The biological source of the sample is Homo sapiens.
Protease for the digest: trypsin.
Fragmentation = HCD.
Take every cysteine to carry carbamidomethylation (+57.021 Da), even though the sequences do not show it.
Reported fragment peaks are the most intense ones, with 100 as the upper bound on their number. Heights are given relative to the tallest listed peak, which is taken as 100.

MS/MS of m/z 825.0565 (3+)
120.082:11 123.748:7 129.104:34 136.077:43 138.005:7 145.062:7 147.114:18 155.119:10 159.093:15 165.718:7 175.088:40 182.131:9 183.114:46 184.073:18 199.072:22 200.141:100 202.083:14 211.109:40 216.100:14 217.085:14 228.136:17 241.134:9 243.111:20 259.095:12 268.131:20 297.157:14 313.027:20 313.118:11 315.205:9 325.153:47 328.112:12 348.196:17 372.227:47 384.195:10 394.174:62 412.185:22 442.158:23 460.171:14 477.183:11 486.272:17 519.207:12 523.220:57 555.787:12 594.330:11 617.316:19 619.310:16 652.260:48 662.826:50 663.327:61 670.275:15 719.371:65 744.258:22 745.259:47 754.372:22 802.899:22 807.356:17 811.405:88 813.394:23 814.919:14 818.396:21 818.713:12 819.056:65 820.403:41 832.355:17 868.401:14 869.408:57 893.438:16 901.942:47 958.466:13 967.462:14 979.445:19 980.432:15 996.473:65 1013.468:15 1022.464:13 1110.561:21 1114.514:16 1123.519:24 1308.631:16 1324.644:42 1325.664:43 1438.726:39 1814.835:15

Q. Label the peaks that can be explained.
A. 129.104 y1-H2O+, 136.077 imm(Y), 147.114 y1+, 159.093 imm(W), 184.073 GGS-H2O internal, 200.141 a2+, 202.083 GGS internal, 211.109 b2-NH3+, 228.136 b2+, 268.131 b3-NH3+, 315.205 y3+, 325.153 b4-NH3+, 372.227 y4+, 412.185 b5-NH3+, 486.272 y5+, 617.316 y6+, 619.310 y11++, 662.826 y12++, 663.327 y12++ M+1, 670.275 b7-NH3+, 719.371 y13++, 754.372 y7+, 819.056 p-H2O+++, 832.355 b8-H2O+, 868.401 y8+, 958.466 y16++, 979.445 y9-NH3+, 996.473 y9+, 1114.514 y20-H2O++, 1123.519 y20++, 1324.644 y12+

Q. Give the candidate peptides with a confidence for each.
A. QVGGSEEYWLSQIQNHMNGPAK
Certainty: good, 90%

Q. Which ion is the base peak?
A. m/z 200.141 is identified as a2+, representing the first 2 residues (QV), charge 1+, minus CO.

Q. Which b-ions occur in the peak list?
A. b2.

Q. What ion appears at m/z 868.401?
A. The ion observed at m/z 868.401 is y8+. It represents the last 8 residues (NHMNGPAK), charge 1+.

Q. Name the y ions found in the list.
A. y1, y3, y4, y5, y6, y7, y8, y9, y11, y12, y13, y16 and y20.